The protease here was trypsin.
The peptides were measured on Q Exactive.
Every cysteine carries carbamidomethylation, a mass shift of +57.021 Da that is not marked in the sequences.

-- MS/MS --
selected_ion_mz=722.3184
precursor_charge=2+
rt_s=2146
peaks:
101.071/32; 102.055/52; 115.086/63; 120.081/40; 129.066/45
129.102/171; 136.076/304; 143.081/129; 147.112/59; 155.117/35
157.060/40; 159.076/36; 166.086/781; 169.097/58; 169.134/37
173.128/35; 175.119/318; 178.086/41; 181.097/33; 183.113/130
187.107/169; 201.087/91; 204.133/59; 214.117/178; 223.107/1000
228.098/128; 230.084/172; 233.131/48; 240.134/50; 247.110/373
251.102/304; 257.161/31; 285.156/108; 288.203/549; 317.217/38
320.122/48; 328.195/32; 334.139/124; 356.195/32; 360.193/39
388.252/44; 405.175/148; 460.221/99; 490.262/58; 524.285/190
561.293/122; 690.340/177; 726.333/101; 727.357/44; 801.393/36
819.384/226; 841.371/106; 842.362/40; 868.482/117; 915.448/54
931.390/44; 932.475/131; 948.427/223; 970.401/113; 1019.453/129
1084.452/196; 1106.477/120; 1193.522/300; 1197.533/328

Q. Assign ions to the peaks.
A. 102.06 [immonium E], 136.08 [immonium Y], 159.08 [int. SA], 175.12 [y1], 201.09 [int. AE], 223.11 [a2], 251.10 [b2], 288.20 [y2], 320.12 [b3-H2O], 490.26 [y4], 561.29 [y5], 690.34 [y6], 819.38 [y7], 948.43 [y8], 1019.45 [y9], 1193.52 [y11]

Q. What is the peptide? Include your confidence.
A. SYSSAEEEASDLR
Match probability: 99%

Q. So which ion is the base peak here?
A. For m/z 223.107, the assignment is a2: the first 2 residues (SY), charge 1+, minus CO.

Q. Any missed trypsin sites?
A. No site was missed.